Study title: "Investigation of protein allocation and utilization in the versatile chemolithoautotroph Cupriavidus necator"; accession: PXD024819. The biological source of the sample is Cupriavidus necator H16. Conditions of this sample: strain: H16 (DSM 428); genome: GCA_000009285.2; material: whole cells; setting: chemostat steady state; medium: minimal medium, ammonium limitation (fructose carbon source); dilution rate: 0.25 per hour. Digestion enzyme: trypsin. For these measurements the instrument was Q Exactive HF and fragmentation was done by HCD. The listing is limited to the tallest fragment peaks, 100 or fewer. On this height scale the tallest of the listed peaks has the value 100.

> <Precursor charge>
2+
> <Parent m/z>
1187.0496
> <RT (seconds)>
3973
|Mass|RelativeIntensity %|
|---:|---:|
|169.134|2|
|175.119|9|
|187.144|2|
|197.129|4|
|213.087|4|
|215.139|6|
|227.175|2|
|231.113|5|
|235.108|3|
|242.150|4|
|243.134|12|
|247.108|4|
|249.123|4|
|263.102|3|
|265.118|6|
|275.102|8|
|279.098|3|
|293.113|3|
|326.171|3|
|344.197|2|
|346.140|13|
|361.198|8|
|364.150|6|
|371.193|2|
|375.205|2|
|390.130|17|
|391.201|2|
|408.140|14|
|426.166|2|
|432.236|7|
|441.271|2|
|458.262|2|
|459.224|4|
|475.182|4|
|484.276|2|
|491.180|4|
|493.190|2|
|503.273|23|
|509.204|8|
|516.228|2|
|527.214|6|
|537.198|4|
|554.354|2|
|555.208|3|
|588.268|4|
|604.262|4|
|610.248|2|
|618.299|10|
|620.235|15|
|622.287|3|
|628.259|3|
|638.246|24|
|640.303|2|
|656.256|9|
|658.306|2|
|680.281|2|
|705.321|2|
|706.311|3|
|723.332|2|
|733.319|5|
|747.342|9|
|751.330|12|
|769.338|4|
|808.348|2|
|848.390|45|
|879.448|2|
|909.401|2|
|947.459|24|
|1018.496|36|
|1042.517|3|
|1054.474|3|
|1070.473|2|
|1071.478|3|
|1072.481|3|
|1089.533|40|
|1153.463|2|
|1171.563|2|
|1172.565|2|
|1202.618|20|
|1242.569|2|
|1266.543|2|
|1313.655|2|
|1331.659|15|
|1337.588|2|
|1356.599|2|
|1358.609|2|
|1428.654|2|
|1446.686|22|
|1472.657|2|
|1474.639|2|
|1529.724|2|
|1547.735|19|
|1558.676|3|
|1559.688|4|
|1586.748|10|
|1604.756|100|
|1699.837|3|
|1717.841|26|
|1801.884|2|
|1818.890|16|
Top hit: EYDFTIGTDELAAVTEDAAWR
Probability: 99%
Formula: C105H153N25O38 | Monoisotopic mass: 2372.0808 Da | Mass error: +1.6 ppm | Matched intensity: 81% | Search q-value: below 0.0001 | Organism: Cupriavidus necator | Stretches of unproven order: E1-Y2
Peak labels:
  175.119 y1
  361.198 y2
  432.236 y3
  503.273 y4
  618.299 y5
  747.342 y6
  848.390 y7
  947.459 y8
  1018.496 y9
  1089.533 y10
  1202.618 y11
  1331.659 y12
  1446.686 y13
  1547.735 y14
  1604.756 y15
  1717.841 y16
  1818.890 y17
  293.113 b2
  408.140 b3
  555.208 b4
  656.256 b5
  769.338 b6
  1313.655 y12-H2O
  1529.724 y14-H2O
  1586.748 y15-H2O
  1699.837 y16-H2O
  275.102 b2-H2O
  390.130 b3-H2O
  537.198 b4-H2O
  638.246 b5-H2O
  751.330 b6-H2O
  808.348 b7-H2O
  909.401 b8-H2O
  1153.463 b10-H2O
  1266.543 b11-H2O
  1337.588 b12-H2O
  265.118 a2
  527.214 a4
  628.259 a5
  187.144 int(TI-CO)
  197.129 int(TI-H2O)
  215.139 int(TI)
  231.113 int(FT-H2O)
  235.108 int(DF-CO)
  242.150 int(AAV)
  243.134 int(EL)
  249.123 int(FT)
  263.102 int(DF)
  279.098 int(YD)
  346.140 int(DFT-H2O)
  364.150 int(DFT)
  426.166 int(YDF)